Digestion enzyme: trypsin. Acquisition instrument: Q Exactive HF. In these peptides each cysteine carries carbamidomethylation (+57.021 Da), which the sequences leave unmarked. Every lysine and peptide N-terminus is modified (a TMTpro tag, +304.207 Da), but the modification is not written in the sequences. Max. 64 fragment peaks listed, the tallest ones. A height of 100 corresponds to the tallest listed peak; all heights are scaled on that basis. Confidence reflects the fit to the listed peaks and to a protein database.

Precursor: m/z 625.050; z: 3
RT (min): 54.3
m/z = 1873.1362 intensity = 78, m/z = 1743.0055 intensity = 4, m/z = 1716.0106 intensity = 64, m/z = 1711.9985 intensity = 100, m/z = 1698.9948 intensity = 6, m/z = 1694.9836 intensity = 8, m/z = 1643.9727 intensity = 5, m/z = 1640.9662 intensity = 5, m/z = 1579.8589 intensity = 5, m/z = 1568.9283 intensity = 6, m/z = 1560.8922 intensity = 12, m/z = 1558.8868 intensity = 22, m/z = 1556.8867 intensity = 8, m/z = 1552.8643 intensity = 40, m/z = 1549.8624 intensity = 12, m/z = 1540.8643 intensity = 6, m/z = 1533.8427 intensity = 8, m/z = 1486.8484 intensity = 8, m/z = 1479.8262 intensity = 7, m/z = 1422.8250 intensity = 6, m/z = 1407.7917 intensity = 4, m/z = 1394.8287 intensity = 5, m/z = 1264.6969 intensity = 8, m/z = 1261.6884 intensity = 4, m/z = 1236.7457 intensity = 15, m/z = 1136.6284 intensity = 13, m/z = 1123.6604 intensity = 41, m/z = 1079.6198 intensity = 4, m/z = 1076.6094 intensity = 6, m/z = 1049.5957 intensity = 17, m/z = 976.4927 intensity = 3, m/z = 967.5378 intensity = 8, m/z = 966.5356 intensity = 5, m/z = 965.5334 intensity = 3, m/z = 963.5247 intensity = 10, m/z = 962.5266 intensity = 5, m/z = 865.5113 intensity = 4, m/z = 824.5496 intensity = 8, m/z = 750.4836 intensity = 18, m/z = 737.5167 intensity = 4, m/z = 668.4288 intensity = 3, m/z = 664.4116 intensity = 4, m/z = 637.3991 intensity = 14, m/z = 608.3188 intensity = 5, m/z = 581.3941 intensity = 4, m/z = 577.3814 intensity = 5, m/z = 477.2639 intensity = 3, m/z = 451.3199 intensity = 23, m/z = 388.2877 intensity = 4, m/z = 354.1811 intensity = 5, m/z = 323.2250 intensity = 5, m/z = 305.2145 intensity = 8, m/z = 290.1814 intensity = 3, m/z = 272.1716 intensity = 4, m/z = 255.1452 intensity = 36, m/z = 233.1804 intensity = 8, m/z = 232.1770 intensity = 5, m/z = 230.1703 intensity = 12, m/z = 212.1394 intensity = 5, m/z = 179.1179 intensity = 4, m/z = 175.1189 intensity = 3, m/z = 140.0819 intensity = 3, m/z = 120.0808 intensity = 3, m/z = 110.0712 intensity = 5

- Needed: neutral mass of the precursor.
  Applying (m/z − 1.00728) × 3 yields 1872.128 Da.

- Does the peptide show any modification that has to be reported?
  No reportable modification.

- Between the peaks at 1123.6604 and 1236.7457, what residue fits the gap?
  The spacing of 113.0853 matches leucine or isoleucine (L/I), whose residue mass is 113.0841.

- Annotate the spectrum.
  305.21 intact tag; 451.32 y1; 637.40 y2; 737.52 b1; 750.48 y3; 824.55 b2; 865.51 y4; 1049.60 y6; 1123.66 b5; 1136.63 y7; 1236.75 b6; 1394.83 a7; 1422.83 b7; 1873.14 p

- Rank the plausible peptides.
  KSPSDLWK, probability 0.99